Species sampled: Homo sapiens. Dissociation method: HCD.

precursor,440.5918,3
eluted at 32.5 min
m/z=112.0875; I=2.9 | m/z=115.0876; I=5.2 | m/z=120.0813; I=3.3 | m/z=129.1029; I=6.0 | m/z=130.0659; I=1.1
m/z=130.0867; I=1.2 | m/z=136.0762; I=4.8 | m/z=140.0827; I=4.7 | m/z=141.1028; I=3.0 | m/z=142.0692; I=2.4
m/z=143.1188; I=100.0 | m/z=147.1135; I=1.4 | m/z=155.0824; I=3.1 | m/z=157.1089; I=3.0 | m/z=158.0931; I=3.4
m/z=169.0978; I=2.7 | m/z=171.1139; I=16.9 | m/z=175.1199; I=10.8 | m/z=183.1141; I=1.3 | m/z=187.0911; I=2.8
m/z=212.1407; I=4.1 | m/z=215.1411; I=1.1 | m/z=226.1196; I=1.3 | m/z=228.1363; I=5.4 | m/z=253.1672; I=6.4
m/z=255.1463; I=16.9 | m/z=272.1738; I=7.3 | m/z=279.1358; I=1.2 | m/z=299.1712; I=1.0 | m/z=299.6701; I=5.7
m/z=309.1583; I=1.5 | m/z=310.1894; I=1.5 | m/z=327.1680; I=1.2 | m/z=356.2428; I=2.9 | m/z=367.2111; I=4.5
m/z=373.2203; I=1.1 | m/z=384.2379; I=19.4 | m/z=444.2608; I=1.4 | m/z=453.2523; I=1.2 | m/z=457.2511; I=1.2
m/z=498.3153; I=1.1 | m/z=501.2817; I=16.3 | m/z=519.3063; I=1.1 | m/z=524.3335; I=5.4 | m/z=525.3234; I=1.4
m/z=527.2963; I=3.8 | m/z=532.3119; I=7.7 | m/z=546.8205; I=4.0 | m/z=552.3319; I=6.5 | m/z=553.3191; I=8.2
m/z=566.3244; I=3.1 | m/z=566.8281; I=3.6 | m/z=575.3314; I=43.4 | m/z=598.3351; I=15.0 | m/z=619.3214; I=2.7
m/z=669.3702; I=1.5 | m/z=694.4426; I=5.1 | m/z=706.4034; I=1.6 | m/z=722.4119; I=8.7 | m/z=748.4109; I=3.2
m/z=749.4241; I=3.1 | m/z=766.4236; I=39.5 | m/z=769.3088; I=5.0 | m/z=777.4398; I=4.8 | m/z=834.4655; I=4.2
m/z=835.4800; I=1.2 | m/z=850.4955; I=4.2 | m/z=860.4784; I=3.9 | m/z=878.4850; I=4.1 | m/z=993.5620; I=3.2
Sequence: GLGGLRPAPGATPR, probability 99%
Monoisotopic mass: 1318.7470 Da | Mass error: +5.0 ppm | Bond coverage: 10 of 13
Matched peaks: 112.09: Imm-R-NH3 | 141.10: int. PA-CO | 143.12: a2 | 155.08: int. PG | 157.11: y1-H2O | 158.09: y1-NH3 | 169.10: int. PA | 171.11: b2 | 175.12: y1 | 226.12: int. APG | 228.14: b3 | 255.15: y2-NH3 | 272.17: y2 | 299.67: y6++ | 327.17: int. PGAT | 373.22: y3 | 384.24: int. GGLR | 444.26: y4 | 453.25: y9-NH3++ | 501.28: y5 | 546.82: y11++ | 566.32: y12-H2O++ | 566.83: y12-H2O++ 13C | 575.33: y12++ | 598.34: y6 | 669.37: y7 | 748.41: y8-H2O | 766.42: y8